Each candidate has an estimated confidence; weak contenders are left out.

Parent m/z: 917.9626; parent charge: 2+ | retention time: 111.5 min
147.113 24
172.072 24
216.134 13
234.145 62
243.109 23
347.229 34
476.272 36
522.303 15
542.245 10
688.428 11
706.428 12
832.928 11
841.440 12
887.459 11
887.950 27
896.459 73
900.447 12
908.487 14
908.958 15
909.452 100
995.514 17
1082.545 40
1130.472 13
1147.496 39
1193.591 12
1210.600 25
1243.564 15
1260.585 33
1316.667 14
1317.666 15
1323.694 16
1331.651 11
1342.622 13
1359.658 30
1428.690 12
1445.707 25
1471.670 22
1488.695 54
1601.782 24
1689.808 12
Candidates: {"[Carbamyl]-QAFEELRDDLVELSK": "99%"}
Modifications: carbamylation on the N-terminus | Formula: C79H127N21O29 | Error: -0.1 ppm | Bonds covered: 8 of 14 | Protein: Pumilio homolog 3 (PUM3, Q15397) | Precursor neutral mass: 1833.911 Da
Ions assigned:
147.113 24 y1
172.072 24 b1
216.134 13 y2-H2O
234.145 62 y2
243.109 23 b2
347.229 34 y3
476.272 36 y4
522.303 15 unassigned
542.245 10 unassigned
688.428 11 y6
706.428 12 unassigned
832.928 11 unassigned
841.440 12 unassigned
887.459 11 unassigned
887.950 27 unassigned
896.459 73 unassigned
900.447 12 unassigned
908.487 14 unassigned
908.958 15 prec-H2O^2
909.452 100 prec-NH3^2
995.514 17 unassigned
1082.545 40 unassigned
1130.472 13 b9-NH3
1147.496 39 b9
1193.591 12 unassigned
1210.600 25 unassigned
1243.564 15 b10-NH3
1260.585 33 b10
1316.667 14 unassigned
1317.666 15 unassigned
1323.694 16 unassigned
1331.651 11 a11
1342.622 13 b11-NH3
1359.658 30 b11
1428.690 12 unassigned
1445.707 25 unassigned
1471.670 22 b12-NH3
1488.695 54 b12
1601.782 24 b13
1689.808 12 unassigned

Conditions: The origin of the sample is Homo sapiens. Conditions of this sample: strain: NB4; material: cells; medium: RPMI-1640; method: label-free nanoLC-MS/MS, Q Exactive, Top10 HCD. Enzyme: trypsin. The experiment used HCD for fragmentation.